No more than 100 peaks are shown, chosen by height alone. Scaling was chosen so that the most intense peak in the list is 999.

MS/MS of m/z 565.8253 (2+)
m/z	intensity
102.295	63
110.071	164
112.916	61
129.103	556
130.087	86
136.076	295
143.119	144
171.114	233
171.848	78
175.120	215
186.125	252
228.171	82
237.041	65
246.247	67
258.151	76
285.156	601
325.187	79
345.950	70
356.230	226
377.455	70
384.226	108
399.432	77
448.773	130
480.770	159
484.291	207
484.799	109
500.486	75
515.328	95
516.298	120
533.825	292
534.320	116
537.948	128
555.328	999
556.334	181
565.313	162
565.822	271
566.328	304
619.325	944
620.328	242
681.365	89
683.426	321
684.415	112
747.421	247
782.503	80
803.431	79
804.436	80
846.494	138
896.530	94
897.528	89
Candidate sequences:
#1 VANVKPSLM[+15.9949]R, 99%
Modified residues: oxidation on M9
Elemental formula: C48H87N15O14S
Monoisotopic mass: 1129.6278 Da
Bonds covered: 5 of 9
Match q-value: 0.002
Protein match: Large ribosomal subunit protein bL9m (MRPL50, P53724)
Organism: Saccharomyces cerevisiae
Observed mass: 1129.636 Da
Interpreted peaks:
ion	m/z
y1 +R	175.120
y5	619.325
y6 +K	747.421
y7 +V	846.494
y8(2+) +N	480.770
b2 +VA	171.114
b3 +N	285.156
b4 +V	384.226
y5-CH4SO	555.328
y6-CH4SO	683.426
y8-CH4SO	896.530
y8-CH4SO(2+)	448.773
a2	143.119
a4	356.230
precursor-CH4SO(2+)	533.825
precursor(2+)	565.822
y5-CH4SO isotope	556.334
precursor(2+) isotope	566.328
y5 isotope	620.328
y8-CH4SO isotope	897.528

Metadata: The sample was taken from Saccharomyces cerevisiae. Experimental condition: material: mitochondria; genotype: fmp40 deletion; method: Orbitrap Exploris 480, DDA positive mode. For digestion, trypsin was used. Method used for fragmentation: HCD.